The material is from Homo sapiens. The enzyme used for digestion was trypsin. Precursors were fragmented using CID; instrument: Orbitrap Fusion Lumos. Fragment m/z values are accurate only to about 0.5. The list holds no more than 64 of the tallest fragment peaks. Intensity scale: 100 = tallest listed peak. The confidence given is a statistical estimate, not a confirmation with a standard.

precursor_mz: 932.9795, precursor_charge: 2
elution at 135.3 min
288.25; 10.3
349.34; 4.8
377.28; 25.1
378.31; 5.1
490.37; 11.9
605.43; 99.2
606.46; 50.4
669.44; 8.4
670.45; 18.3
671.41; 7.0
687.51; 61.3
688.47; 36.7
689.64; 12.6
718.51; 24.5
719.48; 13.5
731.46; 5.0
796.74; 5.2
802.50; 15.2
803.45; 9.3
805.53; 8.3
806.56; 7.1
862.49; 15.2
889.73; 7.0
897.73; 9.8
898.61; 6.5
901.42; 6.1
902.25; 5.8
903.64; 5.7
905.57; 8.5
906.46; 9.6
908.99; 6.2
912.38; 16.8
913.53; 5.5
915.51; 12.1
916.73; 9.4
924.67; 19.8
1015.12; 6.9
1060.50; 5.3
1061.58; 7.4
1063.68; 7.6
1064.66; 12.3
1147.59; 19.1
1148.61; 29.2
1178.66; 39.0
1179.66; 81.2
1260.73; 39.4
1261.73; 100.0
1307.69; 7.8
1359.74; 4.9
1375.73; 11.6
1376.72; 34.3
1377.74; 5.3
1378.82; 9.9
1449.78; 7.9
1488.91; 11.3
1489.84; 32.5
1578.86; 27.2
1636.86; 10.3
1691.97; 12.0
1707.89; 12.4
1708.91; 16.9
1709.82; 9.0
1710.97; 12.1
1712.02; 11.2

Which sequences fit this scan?
1) (tmt)-FIDISEEDQAAELR, probability 99%

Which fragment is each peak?
288.25 [y2], 349.34 [a1], 377.28 [b1], 378.31 [b1+i], 490.37 [b2], 605.43 [b3], 606.46 [b3+i], 669.44 [y6-H2O], 670.45 [y6-NH3], 671.41 [y6-NH3+i], 687.51 [y6], 718.51 [b4], 719.48 [b4+i], 802.50 [y7], 803.45 [y7+i], 805.53 [b5], 1060.50 [y9], 1063.68 [b7], 1147.59 [y10], 1178.66 [b8], 1260.73 [y11], 1359.74 [b10-H2O], 1375.73 [y12], 1377.74 [b10], 1488.91 [y13]

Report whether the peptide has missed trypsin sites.
No site was missed.

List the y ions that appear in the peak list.
y2, y6, y7, y9, y10, y11, y12 and y13.

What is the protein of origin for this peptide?
Eukaryotic translation initiation factor 3 subunit M (EIF3M, Q7L2H7), residues 6 to 19.

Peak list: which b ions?
b1, b2, b3, b4, b5, b7, b8 and b10.